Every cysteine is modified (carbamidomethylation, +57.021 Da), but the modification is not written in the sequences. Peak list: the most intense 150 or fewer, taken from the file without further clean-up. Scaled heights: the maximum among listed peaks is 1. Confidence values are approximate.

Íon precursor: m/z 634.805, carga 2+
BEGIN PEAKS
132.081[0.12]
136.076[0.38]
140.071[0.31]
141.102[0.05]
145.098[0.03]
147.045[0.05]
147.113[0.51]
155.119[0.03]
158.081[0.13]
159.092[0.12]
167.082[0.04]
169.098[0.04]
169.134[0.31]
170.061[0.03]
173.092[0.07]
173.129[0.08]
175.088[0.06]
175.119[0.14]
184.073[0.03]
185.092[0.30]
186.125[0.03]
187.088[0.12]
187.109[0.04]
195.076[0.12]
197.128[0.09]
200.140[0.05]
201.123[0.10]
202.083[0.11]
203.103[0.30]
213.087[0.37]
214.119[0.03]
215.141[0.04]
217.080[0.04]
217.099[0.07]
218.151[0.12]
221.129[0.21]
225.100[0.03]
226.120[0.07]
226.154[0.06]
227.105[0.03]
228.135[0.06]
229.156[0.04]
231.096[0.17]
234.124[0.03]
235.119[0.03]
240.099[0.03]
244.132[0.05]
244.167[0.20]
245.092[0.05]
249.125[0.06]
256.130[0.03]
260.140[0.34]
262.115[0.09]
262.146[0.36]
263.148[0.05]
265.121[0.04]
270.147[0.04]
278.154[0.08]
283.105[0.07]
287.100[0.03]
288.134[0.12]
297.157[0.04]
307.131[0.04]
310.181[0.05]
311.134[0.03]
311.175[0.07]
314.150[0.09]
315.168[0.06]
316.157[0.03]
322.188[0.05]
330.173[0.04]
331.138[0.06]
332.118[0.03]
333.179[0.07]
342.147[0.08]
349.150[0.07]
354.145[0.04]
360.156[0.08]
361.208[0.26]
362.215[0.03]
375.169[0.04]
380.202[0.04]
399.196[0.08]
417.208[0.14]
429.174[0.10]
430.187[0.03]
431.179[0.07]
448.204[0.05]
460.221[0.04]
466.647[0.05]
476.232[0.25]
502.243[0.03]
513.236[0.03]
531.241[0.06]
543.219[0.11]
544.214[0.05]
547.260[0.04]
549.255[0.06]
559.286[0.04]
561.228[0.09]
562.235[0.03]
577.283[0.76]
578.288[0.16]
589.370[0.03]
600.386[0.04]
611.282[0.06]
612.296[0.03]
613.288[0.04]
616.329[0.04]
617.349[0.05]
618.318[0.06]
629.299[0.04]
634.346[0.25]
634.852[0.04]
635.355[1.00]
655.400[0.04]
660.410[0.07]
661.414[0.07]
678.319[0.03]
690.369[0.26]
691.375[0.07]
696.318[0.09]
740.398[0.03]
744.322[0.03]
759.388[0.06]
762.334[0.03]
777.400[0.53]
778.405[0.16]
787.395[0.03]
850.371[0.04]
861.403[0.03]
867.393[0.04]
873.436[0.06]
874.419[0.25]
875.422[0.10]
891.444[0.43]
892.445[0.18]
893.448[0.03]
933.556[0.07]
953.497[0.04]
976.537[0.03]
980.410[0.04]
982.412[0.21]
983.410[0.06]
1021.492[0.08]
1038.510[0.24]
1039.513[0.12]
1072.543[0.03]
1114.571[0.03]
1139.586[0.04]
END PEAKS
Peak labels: 147.113 -> y1 +K, 361.208 -> y3 +VD, 476.232 -> y4 +D, 577.283 -> y5 +T, 690.369 -> y6 +I, 777.400 -> y7 +S, 891.444 -> y8 +N, 1038.510 -> y9 +F, 231.096 -> b2 +ET, 244.132 -> y2-H2O, 759.388 -> y7-H2O, 380.202 -> y7-H2O++, 873.436 -> y8-H2O, 874.419 -> y8-NH3, 1021.492 -> y9-NH3, 213.087 -> b2-H2O, 360.156 -> b3-H2O, 561.228 -> b5-H2O, 203.103 -> a2, 297.157 -> int NSI-H2O, 315.168 -> int NSI, 331.138 -> int FNS-H2O, 349.150 -> int FNS, 431.179 -> int TDVD, 362.215 -> y3 iso1, 562.235 -> b5-H2O iso1, 578.288 -> y5 iso1, 691.375 -> y6 iso1, 778.405 -> y7 iso1, 875.422 -> y8-NH3 iso1, 892.445 -> y8 iso1, 893.448 -> y8 iso2, 1039.513 -> y9 iso1
Top candidate: ETFNSITDVDK
Probability: 99%
Could also be: none found
PTMs: none | Chemical formula: C54H85N13O22 | Monoisotopic mass: 1267.5932 Da | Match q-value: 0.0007 | Source protein: C2H2-type domain-containing protein (A0A8R2M7G4) | Location: 25-35 | Protein's organism: Bombyx mori | Observed mass: 1267.595 Da | Order not shown by the fragments: E1-T2, V9-D10

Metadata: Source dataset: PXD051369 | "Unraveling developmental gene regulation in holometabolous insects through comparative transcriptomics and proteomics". The sample analysed here came from Bombyx mori. Conditions of this sample: material: whole animal; time: egg, freshly laid (white); stage: egg. The protease used was trypsin. Instrument = Orbitrap Exploris 480; fragmentation = HCD.